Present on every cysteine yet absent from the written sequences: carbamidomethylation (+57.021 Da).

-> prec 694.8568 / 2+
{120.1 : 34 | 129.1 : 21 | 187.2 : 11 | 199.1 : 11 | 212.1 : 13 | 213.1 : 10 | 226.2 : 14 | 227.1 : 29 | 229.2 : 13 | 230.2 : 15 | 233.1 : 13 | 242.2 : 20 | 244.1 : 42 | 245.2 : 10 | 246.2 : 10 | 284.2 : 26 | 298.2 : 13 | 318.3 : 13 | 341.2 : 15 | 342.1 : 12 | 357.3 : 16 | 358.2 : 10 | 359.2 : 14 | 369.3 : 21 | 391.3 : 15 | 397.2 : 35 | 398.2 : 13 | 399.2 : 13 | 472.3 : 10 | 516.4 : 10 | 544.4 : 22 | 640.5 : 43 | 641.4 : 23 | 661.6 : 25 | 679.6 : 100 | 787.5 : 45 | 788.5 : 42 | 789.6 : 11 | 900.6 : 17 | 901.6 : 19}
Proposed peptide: KDPEGLFLQDNI (confidence 99%)
Chemical formula: C62H97N15O21 | Precursor mass error: +0.5 ppm | Intensity explained: 37% | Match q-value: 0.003 | Neutral mass: 1387.699 Da | Termini: one end was not made by the enzyme | Residues whose order the peaks leave open: K1-D2, E4-L6, Q9-D10, N11-I12
What each peak is:
immonium F: 120.1
b2-18: 226.2
b2-17: 227.1
y2-17: 229.2
b2: 244.1
y2: 246.2
b3: 341.2
y4-17: 472.3
b6: 640.5
b6 iso1: 641.4
b7: 787.5
b8: 900.6
y8-18: 901.6

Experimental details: Protein digestion was performed with trypsin. Fragmentation by HCD. Fragment masses are of low resolution, good to about 0.5 m/z.